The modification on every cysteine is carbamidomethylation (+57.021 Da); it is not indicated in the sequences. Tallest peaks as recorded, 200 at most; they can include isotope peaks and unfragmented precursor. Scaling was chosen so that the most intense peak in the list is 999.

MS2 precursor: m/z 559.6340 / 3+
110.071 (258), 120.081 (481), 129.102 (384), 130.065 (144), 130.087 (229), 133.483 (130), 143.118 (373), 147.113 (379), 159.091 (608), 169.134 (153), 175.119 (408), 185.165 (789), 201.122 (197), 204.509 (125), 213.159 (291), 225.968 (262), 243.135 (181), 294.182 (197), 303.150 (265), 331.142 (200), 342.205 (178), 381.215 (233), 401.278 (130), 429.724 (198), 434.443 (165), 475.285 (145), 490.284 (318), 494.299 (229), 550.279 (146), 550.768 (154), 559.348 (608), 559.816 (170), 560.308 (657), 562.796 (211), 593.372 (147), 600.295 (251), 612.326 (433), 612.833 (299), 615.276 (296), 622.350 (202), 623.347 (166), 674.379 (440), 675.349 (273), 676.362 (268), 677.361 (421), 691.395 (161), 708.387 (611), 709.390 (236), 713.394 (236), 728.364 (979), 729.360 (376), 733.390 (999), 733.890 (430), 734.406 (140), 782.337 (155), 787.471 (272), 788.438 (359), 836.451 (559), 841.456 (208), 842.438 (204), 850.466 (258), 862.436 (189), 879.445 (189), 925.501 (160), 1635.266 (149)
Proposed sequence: KAQDDGLLQDVISFK
Confidence: 0.99
Modified residues: none | Chemical formula: C74H121N19O25 | Calculated mass: 1675.8781 Da | Precursor error: +1.2 ppm | Intensity explained: 30% | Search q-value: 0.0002 | Precursor neutral mass: 1675.880 Da
Fragment assignments: 728.36 (b7), 708.39 (y6), 836.45 (y7), 120.08 (Imm-F), 129.10 (y1-H2O), 147.11 (y1), 729.36 (b7 isotope), 615.28 (b6), 675.35 (y12++), 709.39 (y6 isotope), 381.22 (y3), 494.30 (y4), 130.09 (y1-NH3), 841.46 (b8), 294.18 (y2), 593.37 (y5)

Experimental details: The sample analysed here came from Scophthalmus maximus. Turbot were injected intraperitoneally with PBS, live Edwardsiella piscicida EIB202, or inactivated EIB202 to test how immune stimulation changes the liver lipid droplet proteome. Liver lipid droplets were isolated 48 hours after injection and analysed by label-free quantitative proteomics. Sample conditions: material: liver lipid droplets; time: 48 hours post-injection; treatment: PBS injection (control). Digestion of the proteins employed trypsin. The spectra come from Q Exactive HF, and fragmentation was by HCD.